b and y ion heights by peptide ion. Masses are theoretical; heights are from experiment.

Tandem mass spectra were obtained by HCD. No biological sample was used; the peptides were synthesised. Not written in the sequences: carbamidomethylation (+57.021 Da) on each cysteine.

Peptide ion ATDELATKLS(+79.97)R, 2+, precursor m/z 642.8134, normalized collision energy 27
173.092 43 b2
175.119 49 y1
288.119 97 b3
417.162 100 b4
455.201 13 y3
499.258 20 y8^2
530.246 73 b5
556.771 23 y9^2
583.296 15 y4
601.283 33 b6
607.295 23 y10^2
684.344 75 y5
702.330 18 b7
755.381 85 y6
830.425 13 b8
868.465 41 y7
943.509 14 b9
1112.535 17 y9

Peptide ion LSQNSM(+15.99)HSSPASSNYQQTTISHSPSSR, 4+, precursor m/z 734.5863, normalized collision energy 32
175.119 11 y1
201.123 33 b2
329.182 3 b3
335.667 11 y6^2
349.183 3 y3
379.183 15 y7^2
407.679 3 b7^2
435.725 6 y8^2
446.236 75 y4
486.249 8 y9^2
494.711 6 b9^2
533.268 65 y5
536.773 21 y10^2
543.238 3 b10^2
578.756 9 b11^2
600.802 19 y11^2
622.272 7 b12^2
649.977 33 y18^3
664.831 22 y12^2
670.327 42 y6
677.292 5 b6
722.810 6 b14^2
746.363 39 y13^2
753.684 6 y21^3
757.359 100 y7
803.384 23 y14^2
814.351 3 b7
831.707 3 y23^3
846.900 28 y15^2
868.371 5 b16^2
869.721 12 y24^3
870.443 38 y8
890.416 51 y16^2
901.383 14 b8
912.407 8 y25^3
921.075 4 b26^3
925.935 19 y17^2
941.418 29 y26^3
971.490 35 y9
974.461 53 y18^2
988.415 24 b9
1017.977 17 y19^2
1061.493 11 y20^2
1072.538 40 y10
1130.023 8 y21^2
1156.505 7 b11
1200.597 31 y11
1328.655 12 y12

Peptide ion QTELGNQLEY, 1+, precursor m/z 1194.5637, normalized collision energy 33
230.114 60 b2
359.156 100 b3
424.208 9 y3
472.240 40 b4
529.262 26 b5
643.305 84 b6
771.363 42 b7
884.447 16 b8
1013.490 12 b9

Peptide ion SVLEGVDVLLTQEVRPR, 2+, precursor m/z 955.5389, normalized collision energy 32
175.119 6 y1
187.108 12 b2
272.172 15 y2
300.192 9 b3
527.341 9 y4
556.333 7 y9^2
585.324 5 b6
605.867 100 y10^2
663.380 9 y11^2
700.351 5 b7
741.425 43 y13^2
784.442 4 y6
805.947 10 y14^2
862.489 19 y15^2
885.490 10 y7
998.574 8 y8
1111.658 10 y9
1210.727 4 y10
1325.754 12 y11
1638.906 7 b15

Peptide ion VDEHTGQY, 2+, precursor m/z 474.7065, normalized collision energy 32
182.081 100 y1
215.103 21 b2
310.140 2 y2
320.140 14 b6^2
344.145 2 b3
384.170 2 b7^2
468.209 2 y4
481.204 20 b4
582.252 20 b5
605.268 12 y5
639.273 22 b6
734.310 7 y6
767.332 32 b7
849.337 38 y7

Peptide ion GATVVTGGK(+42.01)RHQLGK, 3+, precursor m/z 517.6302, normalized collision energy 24
129.066 4 b2
230.114 10 b3
329.182 5 b4
428.250 2 b5
511.796 12 y9^2
562.320 34 y10^2
611.854 100 y11^2
661.389 35 y12^2
702.889 2 b14^2
711.912 31 y13^2

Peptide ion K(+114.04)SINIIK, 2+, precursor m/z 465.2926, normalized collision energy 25
147.113 100 y1
260.197 55 y2
330.177 17 b2
335.698 2 b5^2
373.281 14 y3
392.240 2 b6^2
443.261 17 b3
487.324 31 y4
557.304 20 b4
600.408 62 y5
670.388 86 b5
687.440 78 y6
783.472 64 b6

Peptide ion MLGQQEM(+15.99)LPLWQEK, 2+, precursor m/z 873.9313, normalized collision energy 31
147.113 7 y1
245.132 27 b2
276.155 15 y2
302.153 8 b3
404.214 24 y3
430.212 8 b4
558.270 2 b5
590.293 37 y4
687.313 2 b6
800.430 100 y6
834.348 1 b7
913.514 20 y7
947.432 2 b8
1060.550 11 y8
1189.592 11 y9
1317.651 5 y10
1502.731 4 y12

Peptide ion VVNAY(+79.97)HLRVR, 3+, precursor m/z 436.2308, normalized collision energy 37
175.119 55 y1
199.144 23 b2
272.190 2 y4^2
274.187 32 y2
313.187 2 b3
340.719 65 y5^2
430.288 17 y3
462.234 26 y6^2
497.753 46 y7^2
543.373 25 y4
554.774 100 y8^2
604.308 30 y9^2
680.431 15 y5
923.461 9 y6
994.498 7 y7